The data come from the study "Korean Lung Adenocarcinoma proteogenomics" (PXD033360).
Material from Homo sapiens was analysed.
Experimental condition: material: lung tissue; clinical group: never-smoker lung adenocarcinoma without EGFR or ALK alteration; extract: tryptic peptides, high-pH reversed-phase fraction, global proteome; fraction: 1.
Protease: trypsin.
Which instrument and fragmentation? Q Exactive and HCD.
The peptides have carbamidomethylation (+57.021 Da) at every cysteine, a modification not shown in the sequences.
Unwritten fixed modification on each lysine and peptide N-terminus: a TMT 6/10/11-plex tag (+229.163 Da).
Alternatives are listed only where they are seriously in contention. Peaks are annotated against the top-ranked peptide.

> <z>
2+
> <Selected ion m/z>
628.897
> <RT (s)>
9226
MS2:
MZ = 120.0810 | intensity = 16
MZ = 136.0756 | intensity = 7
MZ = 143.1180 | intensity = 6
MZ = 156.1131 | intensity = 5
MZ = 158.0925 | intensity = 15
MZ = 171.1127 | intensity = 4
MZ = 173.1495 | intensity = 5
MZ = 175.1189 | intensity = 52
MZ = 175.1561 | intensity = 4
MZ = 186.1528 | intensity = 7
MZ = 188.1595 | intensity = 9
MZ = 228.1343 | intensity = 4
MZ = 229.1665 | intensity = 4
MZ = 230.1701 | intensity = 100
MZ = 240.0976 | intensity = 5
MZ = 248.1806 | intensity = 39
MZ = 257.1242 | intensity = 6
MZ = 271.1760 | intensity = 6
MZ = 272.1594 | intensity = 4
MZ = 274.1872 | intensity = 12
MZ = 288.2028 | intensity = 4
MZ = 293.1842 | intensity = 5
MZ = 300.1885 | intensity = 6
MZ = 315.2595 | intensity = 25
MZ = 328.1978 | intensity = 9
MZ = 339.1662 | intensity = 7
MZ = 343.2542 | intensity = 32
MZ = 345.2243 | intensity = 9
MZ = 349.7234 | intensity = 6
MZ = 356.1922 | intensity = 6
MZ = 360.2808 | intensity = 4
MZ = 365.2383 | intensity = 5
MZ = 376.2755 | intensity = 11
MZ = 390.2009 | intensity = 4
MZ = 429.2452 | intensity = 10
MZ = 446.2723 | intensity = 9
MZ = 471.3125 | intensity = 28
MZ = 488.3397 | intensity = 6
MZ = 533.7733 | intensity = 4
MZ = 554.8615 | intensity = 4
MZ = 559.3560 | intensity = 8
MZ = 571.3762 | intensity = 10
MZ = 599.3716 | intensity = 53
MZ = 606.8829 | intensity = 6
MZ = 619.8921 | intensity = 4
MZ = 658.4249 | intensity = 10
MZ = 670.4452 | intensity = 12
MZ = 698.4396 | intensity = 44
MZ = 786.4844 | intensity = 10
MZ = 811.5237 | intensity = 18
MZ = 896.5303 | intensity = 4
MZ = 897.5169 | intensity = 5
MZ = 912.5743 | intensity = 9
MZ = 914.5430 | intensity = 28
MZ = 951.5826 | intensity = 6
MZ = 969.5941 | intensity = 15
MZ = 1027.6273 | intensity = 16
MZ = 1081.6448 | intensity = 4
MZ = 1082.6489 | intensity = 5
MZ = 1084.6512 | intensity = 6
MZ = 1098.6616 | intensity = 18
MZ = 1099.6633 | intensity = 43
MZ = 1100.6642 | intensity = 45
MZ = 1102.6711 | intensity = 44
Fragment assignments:
143.1180  int. GL-CO
158.0925  y(1)-NH3
171.1127  int. GL
175.1189  y(1)
228.1343  int. QV
230.1701  whole tag
257.1242  int. QQ
271.1760  y(2)-NH3
272.1594  int. LTG
288.2028  y(2)
315.2595  a(1)
328.1978  y(3)-NH3
343.2542  b(1)
345.2243  y(3)
356.1922  int. QQV
429.2452  y(4)-NH3
446.2723  y(4)
471.3125  b(2)
559.3560  y(5)
571.3762  a(3)
599.3716  b(3)
619.8921  prec-H2O²⁺
658.4249  y(6)
670.4452  a(4)
698.4396  b(4)
786.4844  y(7)
811.5237  b(5)
896.5303  y(8)-H2O
897.5169  y(8)-NH3
912.5743  b(6)
914.5430  y(8)
951.5826  b(7)-H2O
969.5941  b(7)
Leading candidate: LQQVLTGLR
Chance of being right: 0.99
PTMs: only the fixed ones
Molecular formula: C53[13C]4H102N15[15N]O15
From protein: Tubulin-specific chaperone D (TBCD, Q9BTW9)
Observed mass: 1255.779 Da
Stretches of unproven order: none